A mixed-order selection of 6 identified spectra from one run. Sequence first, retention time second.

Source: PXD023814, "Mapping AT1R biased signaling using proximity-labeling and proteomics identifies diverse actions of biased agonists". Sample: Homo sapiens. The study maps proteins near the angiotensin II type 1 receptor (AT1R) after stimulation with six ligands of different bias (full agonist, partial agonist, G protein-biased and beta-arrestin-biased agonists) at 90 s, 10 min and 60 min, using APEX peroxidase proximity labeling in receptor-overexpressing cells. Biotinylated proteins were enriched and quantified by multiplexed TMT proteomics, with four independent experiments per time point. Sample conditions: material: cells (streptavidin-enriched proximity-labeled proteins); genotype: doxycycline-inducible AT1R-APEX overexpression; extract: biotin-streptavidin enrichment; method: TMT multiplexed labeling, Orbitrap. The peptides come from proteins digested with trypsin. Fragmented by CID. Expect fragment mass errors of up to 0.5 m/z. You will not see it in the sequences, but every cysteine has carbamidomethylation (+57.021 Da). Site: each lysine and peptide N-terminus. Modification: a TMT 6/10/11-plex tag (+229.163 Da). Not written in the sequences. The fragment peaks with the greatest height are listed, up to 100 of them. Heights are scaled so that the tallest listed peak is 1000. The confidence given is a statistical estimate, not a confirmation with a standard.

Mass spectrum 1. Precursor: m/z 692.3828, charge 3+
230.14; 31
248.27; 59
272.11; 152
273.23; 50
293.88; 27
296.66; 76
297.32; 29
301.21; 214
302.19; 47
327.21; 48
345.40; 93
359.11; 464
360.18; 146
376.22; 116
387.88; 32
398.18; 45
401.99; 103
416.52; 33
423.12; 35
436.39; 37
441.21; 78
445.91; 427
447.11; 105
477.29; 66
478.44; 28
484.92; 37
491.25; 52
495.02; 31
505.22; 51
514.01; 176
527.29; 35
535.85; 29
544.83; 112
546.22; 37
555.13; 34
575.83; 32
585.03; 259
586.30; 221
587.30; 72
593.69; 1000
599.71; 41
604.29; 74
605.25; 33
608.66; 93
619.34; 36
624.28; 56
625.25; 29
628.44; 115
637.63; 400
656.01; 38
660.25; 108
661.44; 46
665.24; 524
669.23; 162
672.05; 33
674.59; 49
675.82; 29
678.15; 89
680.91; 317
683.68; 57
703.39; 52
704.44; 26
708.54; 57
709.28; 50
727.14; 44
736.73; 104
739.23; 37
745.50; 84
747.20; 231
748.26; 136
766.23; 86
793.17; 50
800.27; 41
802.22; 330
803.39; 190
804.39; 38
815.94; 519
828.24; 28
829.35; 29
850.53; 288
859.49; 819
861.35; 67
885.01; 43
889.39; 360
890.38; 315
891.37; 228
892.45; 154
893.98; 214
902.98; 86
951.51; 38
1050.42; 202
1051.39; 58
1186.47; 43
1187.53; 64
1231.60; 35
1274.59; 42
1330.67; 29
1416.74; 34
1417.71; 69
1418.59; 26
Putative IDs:
  APPPPISPTQLSDVSSPR - 99%
Marked peaks:
272.11: y2
301.21: b1
359.11: y3
360.18: y3 iso1
398.18: b2
445.91: y4
593.69: y11^2
608.66: b10^2
637.63: y12^2
660.25: y6
661.44: y6 iso1
665.24: b11^2
747.20: y7
748.26: y7 iso1
766.23: b13^2
802.22: b6
803.39: b6 iso1
815.94: b14^2
889.39: b7
902.98: b16^2
1186.47: y11
tR = 47.8 min

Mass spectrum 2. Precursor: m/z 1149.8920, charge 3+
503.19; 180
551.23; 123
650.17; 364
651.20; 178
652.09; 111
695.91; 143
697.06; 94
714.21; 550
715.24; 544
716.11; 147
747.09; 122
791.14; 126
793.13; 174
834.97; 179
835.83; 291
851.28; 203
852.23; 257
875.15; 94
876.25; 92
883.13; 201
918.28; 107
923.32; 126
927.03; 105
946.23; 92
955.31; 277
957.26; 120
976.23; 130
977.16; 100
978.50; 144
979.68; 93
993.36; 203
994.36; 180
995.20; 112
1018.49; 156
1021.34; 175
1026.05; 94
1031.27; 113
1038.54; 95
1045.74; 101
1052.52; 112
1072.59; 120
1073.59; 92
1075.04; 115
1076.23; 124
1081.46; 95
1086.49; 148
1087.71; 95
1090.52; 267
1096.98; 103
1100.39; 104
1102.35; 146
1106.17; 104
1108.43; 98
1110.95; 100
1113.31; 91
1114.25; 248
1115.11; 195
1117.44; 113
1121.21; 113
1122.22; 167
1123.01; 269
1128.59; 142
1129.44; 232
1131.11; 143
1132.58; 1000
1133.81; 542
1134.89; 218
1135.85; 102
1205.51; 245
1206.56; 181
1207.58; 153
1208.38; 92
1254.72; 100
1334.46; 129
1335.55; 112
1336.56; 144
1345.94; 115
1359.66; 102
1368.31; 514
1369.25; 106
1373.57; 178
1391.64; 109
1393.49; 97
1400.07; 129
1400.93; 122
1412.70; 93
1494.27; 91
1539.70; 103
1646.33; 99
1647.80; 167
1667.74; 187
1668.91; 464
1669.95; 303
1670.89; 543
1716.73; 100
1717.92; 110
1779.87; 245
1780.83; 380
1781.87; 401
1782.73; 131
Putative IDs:
  AAMFPETLDEGM(ox)QIPSTQFDAAHPTNVQR - 99%
Marked peaks:
503.19: b3
650.17: b4
651.20: b4 iso1
714.21: y6
834.97: y15^2
851.28: y7
955.31: y17^2
993.36: y9
1090.52: b8
1096.98: b18^2
1108.43: y10
1122.22: y20^2
1205.51: b9
1206.56: b9 iso1
1334.46: b10
1335.55: b10 iso1
1373.57: b11-H2O
1391.64: b11
1668.91: y15
1669.95: y15 iso1
1779.87: b14
tR = 59.7 min

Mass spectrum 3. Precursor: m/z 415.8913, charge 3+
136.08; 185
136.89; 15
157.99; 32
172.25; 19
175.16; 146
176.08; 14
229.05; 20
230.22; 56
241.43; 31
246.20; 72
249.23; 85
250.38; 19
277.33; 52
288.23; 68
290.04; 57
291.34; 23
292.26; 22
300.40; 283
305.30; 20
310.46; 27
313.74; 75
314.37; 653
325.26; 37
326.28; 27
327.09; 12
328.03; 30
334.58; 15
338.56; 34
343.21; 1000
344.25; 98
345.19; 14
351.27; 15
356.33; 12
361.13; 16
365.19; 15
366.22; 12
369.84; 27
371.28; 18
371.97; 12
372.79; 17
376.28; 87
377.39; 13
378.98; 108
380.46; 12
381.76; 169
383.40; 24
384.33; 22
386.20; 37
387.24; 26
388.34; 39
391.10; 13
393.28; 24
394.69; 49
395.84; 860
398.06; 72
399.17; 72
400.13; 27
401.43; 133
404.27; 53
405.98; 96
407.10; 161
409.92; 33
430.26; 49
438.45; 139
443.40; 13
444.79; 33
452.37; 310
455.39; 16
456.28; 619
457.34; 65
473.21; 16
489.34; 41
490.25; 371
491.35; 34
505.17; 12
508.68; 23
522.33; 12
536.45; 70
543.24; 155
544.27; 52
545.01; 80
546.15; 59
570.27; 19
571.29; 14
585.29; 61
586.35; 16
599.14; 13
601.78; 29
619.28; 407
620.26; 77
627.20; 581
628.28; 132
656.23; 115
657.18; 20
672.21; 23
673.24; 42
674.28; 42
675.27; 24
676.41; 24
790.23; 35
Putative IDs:
  MEHYLPAR - 99%
Marked peaks:
136.08: imm Y
175.16: y1
246.20: y2
314.37: b3^2
343.21: y3
378.98: y6^2
395.84: b4^2
452.37: b5^2
456.28: y4
457.34: y4 iso1
490.25: b2
491.35: b2 iso1
619.28: y5
620.26: y5 iso1
627.20: b3
628.28: b3 iso1
tR = 17.1 min

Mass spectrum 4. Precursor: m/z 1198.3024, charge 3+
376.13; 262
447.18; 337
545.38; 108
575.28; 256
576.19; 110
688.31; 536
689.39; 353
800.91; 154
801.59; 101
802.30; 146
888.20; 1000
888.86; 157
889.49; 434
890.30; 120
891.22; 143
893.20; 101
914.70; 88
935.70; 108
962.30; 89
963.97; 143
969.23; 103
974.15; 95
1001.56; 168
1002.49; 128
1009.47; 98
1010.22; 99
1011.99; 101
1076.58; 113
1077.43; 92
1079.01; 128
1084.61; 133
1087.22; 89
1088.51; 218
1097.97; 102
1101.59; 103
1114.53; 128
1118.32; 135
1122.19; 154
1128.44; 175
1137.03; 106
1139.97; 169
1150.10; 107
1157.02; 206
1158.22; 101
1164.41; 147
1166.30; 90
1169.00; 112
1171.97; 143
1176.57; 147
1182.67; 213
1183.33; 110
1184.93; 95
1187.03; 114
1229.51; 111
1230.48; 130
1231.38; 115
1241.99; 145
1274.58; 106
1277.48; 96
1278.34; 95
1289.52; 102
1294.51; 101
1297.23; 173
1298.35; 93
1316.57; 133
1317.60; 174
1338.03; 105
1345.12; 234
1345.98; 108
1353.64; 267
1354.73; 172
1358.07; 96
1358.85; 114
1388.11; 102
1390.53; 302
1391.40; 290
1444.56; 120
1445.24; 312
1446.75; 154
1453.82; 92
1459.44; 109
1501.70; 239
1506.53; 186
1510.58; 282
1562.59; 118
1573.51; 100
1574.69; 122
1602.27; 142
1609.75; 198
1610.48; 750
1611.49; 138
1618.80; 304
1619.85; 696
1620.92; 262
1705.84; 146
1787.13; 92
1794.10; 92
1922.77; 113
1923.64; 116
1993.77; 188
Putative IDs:
  LSDSTTGADSLLDISSEADQQDLLSLLQAK - 99%
Marked peaks:
376.13: y1
447.18: y2
575.28: y3
576.19: y3 iso1
688.31: y4
888.20: b16-H2O^2 or y6
962.30: b8
1001.56: y7
1002.49: y7 iso1
1114.53: y8
1118.32: b20^2
1164.41: b10
1182.67: b21^2
1229.51: y9
1277.48: b11
1278.34: b11 iso1
1316.57: y22^2
1390.53: b12
1391.40: b12 iso1
1618.80: b14
1705.84: b15
tR = 103.9 min

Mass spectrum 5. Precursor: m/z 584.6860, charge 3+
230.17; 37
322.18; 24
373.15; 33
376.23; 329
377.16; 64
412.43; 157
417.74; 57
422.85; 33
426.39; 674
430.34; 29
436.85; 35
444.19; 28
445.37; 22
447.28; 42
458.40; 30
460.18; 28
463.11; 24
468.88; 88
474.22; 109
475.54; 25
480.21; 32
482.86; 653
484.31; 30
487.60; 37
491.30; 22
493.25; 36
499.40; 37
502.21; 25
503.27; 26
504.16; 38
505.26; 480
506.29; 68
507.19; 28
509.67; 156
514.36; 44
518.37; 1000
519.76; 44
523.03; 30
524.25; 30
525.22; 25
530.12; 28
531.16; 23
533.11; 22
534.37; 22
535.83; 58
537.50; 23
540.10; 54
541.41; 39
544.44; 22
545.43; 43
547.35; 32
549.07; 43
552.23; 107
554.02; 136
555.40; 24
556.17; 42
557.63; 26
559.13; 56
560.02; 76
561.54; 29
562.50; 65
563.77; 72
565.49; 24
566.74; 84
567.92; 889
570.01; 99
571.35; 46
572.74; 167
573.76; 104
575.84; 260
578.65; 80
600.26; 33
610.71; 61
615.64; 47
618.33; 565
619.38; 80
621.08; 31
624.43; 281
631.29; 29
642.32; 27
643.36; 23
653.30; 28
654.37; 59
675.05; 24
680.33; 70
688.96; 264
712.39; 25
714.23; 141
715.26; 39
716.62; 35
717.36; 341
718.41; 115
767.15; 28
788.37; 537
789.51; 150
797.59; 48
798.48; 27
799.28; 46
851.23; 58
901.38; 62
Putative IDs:
  AEVANHLAVLEK - 98%
Marked peaks:
376.23: y1
377.16: y1 iso1
426.39: b6^2
474.22: b7-NH3^2 or b7-H2O^2
482.86: b7^2
505.26: y2
506.29: y2 iso1
509.67: b8-NH3^2 or b8-H2O^2
518.37: b8^2
567.92: b9^2
578.65: parent-H2O^3
600.26: b4
618.33: y3
619.38: y3 iso1
624.43: b10^2
688.96: b11^2
714.23: b5
715.26: b5 iso1
717.36: y4
718.41: y4 iso1
788.37: y5
789.51: y5 iso1
tR = 42.1 min

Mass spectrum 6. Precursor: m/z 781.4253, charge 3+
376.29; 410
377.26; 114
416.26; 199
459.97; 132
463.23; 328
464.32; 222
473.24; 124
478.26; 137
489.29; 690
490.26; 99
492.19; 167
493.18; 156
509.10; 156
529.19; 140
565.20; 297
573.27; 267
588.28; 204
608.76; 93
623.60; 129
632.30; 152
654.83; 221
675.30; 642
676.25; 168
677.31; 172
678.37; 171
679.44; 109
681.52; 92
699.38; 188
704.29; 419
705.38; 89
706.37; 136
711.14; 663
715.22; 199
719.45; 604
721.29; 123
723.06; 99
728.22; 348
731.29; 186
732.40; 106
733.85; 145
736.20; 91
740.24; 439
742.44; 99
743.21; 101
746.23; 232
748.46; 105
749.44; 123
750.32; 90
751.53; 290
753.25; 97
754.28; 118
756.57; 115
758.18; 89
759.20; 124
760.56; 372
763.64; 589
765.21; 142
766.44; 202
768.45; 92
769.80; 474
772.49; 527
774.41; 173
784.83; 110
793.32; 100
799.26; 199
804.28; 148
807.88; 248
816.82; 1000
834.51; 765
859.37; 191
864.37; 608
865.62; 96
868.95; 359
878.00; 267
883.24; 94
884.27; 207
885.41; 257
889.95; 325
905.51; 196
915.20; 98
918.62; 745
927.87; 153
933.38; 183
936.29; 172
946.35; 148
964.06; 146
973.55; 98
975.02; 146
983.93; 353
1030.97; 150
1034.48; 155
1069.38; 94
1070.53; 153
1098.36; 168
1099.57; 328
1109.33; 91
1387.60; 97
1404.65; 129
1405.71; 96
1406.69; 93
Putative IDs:
  ADGPPHGGVQYEMVSVLK - 99%
Marked peaks:
376.29: y1
377.26: y1 iso1
416.26: b2
459.97: b8^2
473.24: b3
489.29: y2
490.26: y2 iso1
573.27: b10^2
588.28: y3
675.30: y4
676.25: y4 iso1
719.45: b12^2
769.80: y12^2
774.41: y5
784.83: b13^2
804.28: b6
834.51: b14^2
868.95: b15-H2O^2
878.00: b15^2 or y14-H2O^2
905.51: y6
918.62: b8 or b16-H2O^2
964.06: y16^2
983.93: b17^2
1034.48: y7
tR = 53.2 min